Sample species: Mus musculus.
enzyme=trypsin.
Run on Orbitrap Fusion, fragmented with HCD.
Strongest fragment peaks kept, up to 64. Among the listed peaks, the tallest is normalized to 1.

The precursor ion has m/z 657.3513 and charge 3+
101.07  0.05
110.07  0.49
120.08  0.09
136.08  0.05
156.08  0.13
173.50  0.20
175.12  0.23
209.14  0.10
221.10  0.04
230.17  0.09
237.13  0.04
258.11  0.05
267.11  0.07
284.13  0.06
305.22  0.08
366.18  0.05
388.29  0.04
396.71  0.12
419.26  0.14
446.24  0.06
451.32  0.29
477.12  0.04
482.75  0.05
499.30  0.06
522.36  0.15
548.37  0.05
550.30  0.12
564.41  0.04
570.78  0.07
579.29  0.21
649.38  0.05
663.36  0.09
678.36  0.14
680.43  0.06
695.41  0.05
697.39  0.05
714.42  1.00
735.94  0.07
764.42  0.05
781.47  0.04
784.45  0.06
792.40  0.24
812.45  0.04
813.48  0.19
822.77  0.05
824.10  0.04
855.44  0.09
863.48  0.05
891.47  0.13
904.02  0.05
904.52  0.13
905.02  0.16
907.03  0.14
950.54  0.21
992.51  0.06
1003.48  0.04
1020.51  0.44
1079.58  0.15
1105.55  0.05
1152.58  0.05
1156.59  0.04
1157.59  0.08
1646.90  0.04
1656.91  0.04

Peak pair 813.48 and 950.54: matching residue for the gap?
The gap comes to 137.06. The residue that fits is histidine (H), residue mass 137.06.

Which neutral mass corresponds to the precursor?
1969.032 Da, calculated as (m/z − 1.00728) × 3.

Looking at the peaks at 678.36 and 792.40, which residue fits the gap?
With a residue mass of 114.04, asparagine (N) matches the gap of 114.04.

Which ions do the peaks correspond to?
175.12 -> y1 +R | 714.42 -> y6 | 813.48 -> y7 +V | 950.54 -> y8 +H | 1079.58 -> y9 +E | 419.26 -> b1 +[+304.2071]-N | 550.30 -> b2 +M | 678.36 -> b3 +Q | 792.40 -> b4 +N | 891.47 -> b5 +V | 1020.51 -> b6 +E | 579.29 -> b7^2+ +H | 697.39 -> y6-NH3 | 1003.48 -> b6-NH3 | 570.78 -> b7-NH3^2+ | 863.48 -> a5 | 992.51 -> a6 | 209.14 -> int HV-CO | 237.13 -> int HV | 267.11 -> int EH | 366.18 -> int VEH | 101.07 -> imm(Q) | 110.07 -> imm(H) | 305.22 -> cleaved tag

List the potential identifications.
- [+304.2071]-NMQNVEHVPLTLDR, 0.99

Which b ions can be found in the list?
b1, b2, b3, b4, b5, b6 and b7.

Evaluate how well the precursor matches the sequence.
From the calculated m/z, 657.3531, an error of -2.8 ppm follows.

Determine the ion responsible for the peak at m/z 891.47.
Peak at m/z 891.47, assigned b5: the first 5 residues (NMQNV), charge 1+.